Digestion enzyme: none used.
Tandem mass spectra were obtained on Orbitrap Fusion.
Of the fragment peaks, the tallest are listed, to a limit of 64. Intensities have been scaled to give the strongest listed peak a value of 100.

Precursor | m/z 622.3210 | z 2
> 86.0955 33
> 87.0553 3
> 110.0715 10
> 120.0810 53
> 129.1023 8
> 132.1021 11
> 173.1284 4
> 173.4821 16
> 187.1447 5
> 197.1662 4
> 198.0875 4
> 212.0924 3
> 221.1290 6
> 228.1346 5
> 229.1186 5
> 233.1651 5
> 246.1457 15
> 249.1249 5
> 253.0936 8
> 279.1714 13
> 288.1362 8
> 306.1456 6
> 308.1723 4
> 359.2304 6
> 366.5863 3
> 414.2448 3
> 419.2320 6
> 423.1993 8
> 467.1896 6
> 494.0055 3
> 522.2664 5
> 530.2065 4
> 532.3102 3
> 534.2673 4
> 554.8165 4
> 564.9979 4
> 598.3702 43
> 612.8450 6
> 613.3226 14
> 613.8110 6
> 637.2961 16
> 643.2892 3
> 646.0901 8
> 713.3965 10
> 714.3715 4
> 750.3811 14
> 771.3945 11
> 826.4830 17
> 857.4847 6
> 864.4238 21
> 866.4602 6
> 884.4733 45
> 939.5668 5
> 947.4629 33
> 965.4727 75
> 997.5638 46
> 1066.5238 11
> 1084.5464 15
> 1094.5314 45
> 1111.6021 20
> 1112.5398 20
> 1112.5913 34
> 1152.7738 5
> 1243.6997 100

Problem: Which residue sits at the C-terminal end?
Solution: That is leucine or isoleucine (L/I).

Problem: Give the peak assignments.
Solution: 132.1021: y1 +I; 279.1714: y2 +F; 308.1723: b3 +GLH; 423.1993: b4 +D; 522.2664: b5 +V; 637.2961: b6 +D; 750.3811: b7 +L; 864.4238: b8 +N; 965.4727: b9 +T; 1112.5398: b10 +F; 947.4629: b9-H2O; 1094.5314: b10-H2O; 1084.5464: a10; 613.8110: parent-NH3 2+; 221.1290: int. TF-CO; 228.1346: int. LN; 229.1186: int. DL; 249.1249: int. TF; 253.0936: int. HD; 467.1896: int. HDVD; 86.0955: imm(L/I); 87.0553: imm(N); 110.0715: imm(H); 120.0810: imm(F)

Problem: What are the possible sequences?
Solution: GLHDVDLNTFI (prob. 0.99)
Probable second peptide in the scan: KIIDEDGLLNL, 2+, precursor 621.85. Ions: 246.1457: y2; 359.2304: y3; 714.3715: b6; 771.3945: b7; 884.4733: b8; 997.5638: b9; 1111.6021: b10